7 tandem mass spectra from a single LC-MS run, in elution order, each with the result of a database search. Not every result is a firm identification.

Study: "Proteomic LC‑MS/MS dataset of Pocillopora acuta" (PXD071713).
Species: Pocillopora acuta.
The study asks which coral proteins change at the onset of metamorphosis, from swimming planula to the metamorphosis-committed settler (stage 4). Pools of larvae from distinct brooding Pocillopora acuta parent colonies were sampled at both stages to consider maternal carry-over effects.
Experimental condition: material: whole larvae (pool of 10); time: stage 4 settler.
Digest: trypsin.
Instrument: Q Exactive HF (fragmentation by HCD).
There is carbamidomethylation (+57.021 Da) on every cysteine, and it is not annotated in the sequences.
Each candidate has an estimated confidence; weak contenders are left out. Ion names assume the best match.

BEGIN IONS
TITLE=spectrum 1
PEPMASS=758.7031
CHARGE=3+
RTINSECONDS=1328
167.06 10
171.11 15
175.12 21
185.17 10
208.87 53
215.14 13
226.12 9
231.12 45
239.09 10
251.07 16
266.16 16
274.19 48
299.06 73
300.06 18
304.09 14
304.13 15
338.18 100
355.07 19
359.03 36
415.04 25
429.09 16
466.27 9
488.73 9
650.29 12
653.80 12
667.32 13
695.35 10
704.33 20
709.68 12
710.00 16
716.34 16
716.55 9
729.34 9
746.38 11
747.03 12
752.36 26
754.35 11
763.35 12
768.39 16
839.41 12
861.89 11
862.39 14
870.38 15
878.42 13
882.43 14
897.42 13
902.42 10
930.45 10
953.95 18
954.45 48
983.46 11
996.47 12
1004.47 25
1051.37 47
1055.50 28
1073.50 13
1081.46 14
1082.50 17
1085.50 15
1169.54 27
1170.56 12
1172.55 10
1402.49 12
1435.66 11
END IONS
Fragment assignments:
mz,ion
175.12,y1
266.16,b2
338.18,y2
653.80,y11²⁺
752.36,p-H2O³⁺
768.39,y6
861.89,y14²⁺
862.39,y14²⁺ M+1
897.42,y7
902.42,b16-NH3²⁺
953.95,y16²⁺
954.45,y8
1004.47,y17²⁺
1055.50,y9
1169.54,y10
1435.66,y12
Call: KHTLAWTEHNTGETTLDYR at M+1 (99%)
Calculated mass: 2272.0873 Da
Cleavages seen: 12 of 18

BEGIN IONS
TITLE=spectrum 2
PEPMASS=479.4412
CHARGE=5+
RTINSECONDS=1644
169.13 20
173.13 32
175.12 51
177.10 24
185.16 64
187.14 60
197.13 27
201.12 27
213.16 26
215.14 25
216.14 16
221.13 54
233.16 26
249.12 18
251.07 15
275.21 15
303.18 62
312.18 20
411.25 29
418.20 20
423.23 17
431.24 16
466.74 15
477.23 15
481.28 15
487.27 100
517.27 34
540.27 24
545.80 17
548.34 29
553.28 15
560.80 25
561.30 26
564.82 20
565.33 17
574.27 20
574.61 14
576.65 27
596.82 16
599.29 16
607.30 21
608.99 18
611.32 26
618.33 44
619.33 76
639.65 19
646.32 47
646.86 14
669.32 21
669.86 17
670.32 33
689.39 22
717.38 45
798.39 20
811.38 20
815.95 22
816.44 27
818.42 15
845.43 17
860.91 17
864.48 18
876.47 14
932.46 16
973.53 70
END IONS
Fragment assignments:
mz,ion
175.12,y1
312.18,y2
574.27,y15³⁺
599.29,y5
607.30,y16³⁺
639.65,y17³⁺
670.32,y6
798.39,y7
811.38,y14²⁺
860.91,y15²⁺
932.46,b18-NH3²⁺
Call: AGFLSPVVGHEYSLHQASEAHR at M+1 (90%)
Calculated mass: 2391.1720 Da
Cleavages seen: 9 of 21

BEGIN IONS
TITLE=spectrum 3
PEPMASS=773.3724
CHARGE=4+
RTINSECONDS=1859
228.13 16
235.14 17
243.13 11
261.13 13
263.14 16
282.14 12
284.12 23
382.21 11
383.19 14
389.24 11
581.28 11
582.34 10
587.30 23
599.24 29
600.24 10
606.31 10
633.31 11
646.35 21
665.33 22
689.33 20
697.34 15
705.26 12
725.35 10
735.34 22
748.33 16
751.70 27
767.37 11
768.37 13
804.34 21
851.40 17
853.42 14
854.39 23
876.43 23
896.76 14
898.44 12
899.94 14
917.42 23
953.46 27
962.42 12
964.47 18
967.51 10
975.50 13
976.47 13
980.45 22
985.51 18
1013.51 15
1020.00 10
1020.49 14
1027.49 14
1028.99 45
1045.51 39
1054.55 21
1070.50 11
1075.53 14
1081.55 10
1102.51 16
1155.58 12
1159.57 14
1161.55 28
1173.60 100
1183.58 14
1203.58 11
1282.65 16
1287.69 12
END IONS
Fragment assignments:
mz,ion
228.13,b2
282.14,b3-NH3
284.12,int(PAD)
382.21,b4-H2O
383.19,b4-NH3
389.24,y3
587.30,y10²⁺
599.24,int(PADWE)
633.31,y5
665.33,b7-H2O
689.33,b13-H2O²⁺
697.34,y18³⁺
748.33,y6
768.37,p-NH3⁴⁺
851.40,b8-H2O
876.43,y7
896.76,y23³⁺
975.50,y8
980.45,b9-H2O
1013.51,y18-CH4SO²⁺
1045.51,y18²⁺
1155.58,y10-H2O
1161.55,b21-H2O²⁺
1173.60,y10
Call: QVATPADWEPGKDCM(+15.99)VLPTVKDEDLEK at M+3 (50%); alternatively QVATPADWEP(+15.99)GKDCMVLPTVKDEDLEK at M+3 (35%)
Same sequence; the site is what is uncertain.

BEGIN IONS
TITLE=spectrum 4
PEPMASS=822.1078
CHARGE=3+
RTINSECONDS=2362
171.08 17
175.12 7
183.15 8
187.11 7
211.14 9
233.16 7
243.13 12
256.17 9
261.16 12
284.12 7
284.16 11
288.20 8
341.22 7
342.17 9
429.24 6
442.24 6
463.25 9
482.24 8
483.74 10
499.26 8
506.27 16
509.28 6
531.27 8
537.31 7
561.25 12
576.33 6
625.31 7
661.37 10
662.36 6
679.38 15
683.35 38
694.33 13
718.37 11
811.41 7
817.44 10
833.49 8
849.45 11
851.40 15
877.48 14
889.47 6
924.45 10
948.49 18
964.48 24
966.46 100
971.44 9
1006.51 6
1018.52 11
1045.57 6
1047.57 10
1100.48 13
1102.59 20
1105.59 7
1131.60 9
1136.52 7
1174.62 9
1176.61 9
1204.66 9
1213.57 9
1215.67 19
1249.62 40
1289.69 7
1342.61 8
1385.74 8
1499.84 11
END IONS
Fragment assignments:
mz,ion
463.25,y4
482.24,b5
531.27,b11²⁺
576.33,y5
851.40,b9
948.49,y9
964.48,b10
1047.57,y10
1174.62,b12
1176.61,y11
1289.69,y12
1385.74,y13-NH3
1499.84,y14
Call: HSGLSPSGQLPILEVDGTVLTQSK at M+1 (90%)
Calculated mass: 2462.3017 Da
Cleavages seen: 10 of 23

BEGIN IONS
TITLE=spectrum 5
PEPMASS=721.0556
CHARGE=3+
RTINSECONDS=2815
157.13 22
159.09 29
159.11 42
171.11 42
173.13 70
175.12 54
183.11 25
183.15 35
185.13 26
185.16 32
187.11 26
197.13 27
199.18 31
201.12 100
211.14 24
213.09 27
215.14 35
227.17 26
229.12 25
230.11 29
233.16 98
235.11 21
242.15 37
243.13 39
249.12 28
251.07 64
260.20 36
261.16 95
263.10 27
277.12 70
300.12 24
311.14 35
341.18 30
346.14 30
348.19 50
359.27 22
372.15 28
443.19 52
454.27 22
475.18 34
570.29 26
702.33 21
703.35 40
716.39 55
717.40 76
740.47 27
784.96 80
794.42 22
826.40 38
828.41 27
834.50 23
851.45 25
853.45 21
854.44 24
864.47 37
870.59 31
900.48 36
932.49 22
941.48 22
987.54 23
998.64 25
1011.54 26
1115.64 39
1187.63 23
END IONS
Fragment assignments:
mz,ion
260.20,y2
346.14,b3-H2O
359.27,y3
475.18,b4-H2O
784.96,y14²⁺
834.50,y15²⁺
1115.64,y10
Call: ESFEVPDKLGNEVMIIVLK at M+1 (80%)

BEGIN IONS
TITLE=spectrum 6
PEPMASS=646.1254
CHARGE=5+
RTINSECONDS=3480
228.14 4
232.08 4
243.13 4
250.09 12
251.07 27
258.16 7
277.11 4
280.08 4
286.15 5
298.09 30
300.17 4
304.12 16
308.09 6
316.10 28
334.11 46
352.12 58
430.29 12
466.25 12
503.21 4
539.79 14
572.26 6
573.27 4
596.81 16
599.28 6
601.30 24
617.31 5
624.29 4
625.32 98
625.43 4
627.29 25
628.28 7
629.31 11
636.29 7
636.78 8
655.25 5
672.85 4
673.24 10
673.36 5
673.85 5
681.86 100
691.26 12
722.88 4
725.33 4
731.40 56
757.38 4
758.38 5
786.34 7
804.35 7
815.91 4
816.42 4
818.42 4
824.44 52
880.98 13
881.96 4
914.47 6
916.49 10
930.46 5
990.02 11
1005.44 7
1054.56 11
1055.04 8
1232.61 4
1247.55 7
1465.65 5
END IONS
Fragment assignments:
mz,ion
228.14,int(NL)
243.13,int(LE)
258.16,int(WV-CO)
286.15,int(WV)
300.17,int(IW)
430.29,y3
466.25,y8²⁺
503.21,b9²⁺
539.79,y9²⁺
596.81,y10²⁺
624.29,b11²⁺
625.32,y11²⁺
672.85,y12-H2O²⁺
681.86,y12²⁺
691.26,b6
722.88,y13-NH3²⁺
731.40,y13²⁺
786.34,b7-H2O
804.35,b7
815.91,y14-NH3²⁺
824.44,y14²⁺
880.98,y15²⁺
914.47,y8-NH3
916.49,y16²⁺
990.02,y17²⁺
1005.44,b9
1054.56,y18²⁺
1232.61,y11-NH3
1247.55,b11
1465.65,b13
Call: EKCDSAISNLEFAIWVLGNFGTVEDVRR at M+1 (99%)
Calculated mass: 3224.5924 Da
Cleavages seen: 15 of 27

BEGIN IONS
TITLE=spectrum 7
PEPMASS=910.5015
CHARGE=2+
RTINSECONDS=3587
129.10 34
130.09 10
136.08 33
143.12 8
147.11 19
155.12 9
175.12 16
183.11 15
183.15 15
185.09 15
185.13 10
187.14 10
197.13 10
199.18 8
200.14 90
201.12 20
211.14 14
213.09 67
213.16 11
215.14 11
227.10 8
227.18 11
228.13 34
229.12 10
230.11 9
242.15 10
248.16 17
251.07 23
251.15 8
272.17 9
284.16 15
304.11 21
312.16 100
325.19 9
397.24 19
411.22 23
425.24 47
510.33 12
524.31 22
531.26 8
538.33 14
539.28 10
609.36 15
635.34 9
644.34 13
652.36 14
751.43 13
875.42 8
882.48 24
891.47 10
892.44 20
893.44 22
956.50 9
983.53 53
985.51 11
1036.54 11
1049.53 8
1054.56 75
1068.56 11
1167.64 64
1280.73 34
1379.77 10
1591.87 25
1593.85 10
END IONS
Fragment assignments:
mz,ion
129.10,y1-H2O
130.09,y1-NH3
136.08,immonium Y
147.11,y1
183.15,int(LP-CO)
185.09,int(PD-CO)
185.13,int(LA)
199.18,int(LL-CO)
200.14,a2
211.14,int(LP)
213.09,int(PD)
213.16,int(VL)
227.18,int(LL)
228.13,b2
248.16,y2
312.16,int(PDV)
325.19,b3
411.22,y3
425.24,int(LPDV)
524.31,y4
539.28,b5
609.36,int(PDVLLA)
635.34,b6-NH3
652.36,b6
751.43,y6
882.48,y7
983.53,y8
1036.54,y9-H2O
1054.56,y9
1068.56,b10
1167.64,y10
1280.73,y11
1591.87,y14
Call: NLPDVLLATMNILYTK at M+1 (99%)
Calculated mass: 1817.9961 Da
Cleavages seen: 12 of 15